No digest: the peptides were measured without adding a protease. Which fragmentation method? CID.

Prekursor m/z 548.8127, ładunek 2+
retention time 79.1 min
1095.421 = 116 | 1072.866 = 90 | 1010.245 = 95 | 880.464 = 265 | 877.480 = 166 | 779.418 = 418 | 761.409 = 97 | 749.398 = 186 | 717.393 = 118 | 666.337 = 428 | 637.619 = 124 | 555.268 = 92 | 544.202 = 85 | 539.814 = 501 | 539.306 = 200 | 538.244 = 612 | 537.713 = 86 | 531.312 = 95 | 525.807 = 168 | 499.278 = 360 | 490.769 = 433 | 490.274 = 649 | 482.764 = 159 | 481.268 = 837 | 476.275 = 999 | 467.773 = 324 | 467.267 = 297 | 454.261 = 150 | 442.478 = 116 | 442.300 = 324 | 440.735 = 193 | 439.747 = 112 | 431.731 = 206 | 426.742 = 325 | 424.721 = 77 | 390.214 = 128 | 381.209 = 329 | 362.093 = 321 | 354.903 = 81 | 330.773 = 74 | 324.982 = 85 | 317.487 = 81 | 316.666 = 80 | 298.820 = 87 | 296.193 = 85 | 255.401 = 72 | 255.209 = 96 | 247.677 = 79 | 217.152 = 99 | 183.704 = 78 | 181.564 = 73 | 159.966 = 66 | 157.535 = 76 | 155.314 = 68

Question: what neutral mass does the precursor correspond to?
1095.611 Da [(m/z − 1.00728) × 2].

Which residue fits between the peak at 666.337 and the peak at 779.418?
The gap equals 113.081 and corresponds to leucine or isoleucine (L/I), which has a residue mass of 113.084.

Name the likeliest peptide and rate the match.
{"SRYMKLTVV": "98%"}

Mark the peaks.
y2 at 217.152, b6-H2O²⁺ at 381.209, b6²⁺ at 390.214, b7-H2O²⁺ at 431.731, b7²⁺ at 440.735, KLTV internal at 442.300, b8-H2O²⁺ at 481.268, b8²⁺ at 490.274, b4 at 538.244, precursor-H2O²⁺ at 539.814, b5 at 666.337, b6-H2O at 761.409, b6 at 779.418, b7 at 880.464

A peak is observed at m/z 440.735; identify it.
m/z 440.735 is due to b7²⁺, that is, the first 7 residues (SRYMKLT), charge 2+.

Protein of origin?
Protein transport protein Sec24C (SEC24C, P53992), residues 1044 to 1052.

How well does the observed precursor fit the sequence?
m/z calculated: 548.8128. Resulting error: -0.2 ppm.

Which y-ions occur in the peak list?
y2.